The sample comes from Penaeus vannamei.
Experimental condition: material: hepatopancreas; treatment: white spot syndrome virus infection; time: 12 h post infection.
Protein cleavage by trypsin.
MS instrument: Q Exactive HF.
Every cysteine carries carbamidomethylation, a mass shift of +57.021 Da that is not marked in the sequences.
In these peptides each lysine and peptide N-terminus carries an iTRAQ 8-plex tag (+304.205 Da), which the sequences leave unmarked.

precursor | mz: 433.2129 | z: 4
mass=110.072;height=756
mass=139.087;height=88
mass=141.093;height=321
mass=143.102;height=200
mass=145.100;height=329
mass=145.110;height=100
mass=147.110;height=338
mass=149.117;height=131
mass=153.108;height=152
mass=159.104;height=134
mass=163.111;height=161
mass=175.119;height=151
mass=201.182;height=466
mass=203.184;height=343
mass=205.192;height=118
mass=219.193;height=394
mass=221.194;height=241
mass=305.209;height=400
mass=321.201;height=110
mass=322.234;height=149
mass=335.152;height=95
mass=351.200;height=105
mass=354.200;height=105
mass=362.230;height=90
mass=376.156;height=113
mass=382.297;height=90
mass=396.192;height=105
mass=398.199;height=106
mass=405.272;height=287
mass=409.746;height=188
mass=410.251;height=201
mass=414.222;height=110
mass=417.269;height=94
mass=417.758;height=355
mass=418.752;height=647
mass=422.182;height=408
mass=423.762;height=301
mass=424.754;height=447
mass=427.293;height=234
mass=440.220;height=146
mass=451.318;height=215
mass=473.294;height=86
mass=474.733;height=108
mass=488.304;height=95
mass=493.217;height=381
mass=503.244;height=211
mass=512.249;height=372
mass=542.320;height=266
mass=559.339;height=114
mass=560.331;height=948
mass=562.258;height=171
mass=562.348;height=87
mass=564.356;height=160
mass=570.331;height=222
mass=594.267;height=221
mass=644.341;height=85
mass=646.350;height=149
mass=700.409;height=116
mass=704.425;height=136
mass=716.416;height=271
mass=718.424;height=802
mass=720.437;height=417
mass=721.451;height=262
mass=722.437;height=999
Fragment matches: 175.119: y1+ | 335.152: y2+ | 422.182: y3+ | 493.217: y4+ | 594.267: y5+ | 570.331: b2+ | 354.200: b3++ | 440.220: b5++ | 512.249: b7++ | 474.733: b6-H2O++ | 503.244: b7-H2O++ | 405.272: a1+ | 110.072: H immonium
Interpretation: QHHGDSGLTASCR (prob. 99%)
Elemental formula: C62[13C]7H112N25[15N]O24S
Calculated mass: 1728.8269 Da
Error: -2.5 ppm
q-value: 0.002
Species: Penaeus vannamei
Order taken from the database: Q1-H2, G4-D5, S6-G7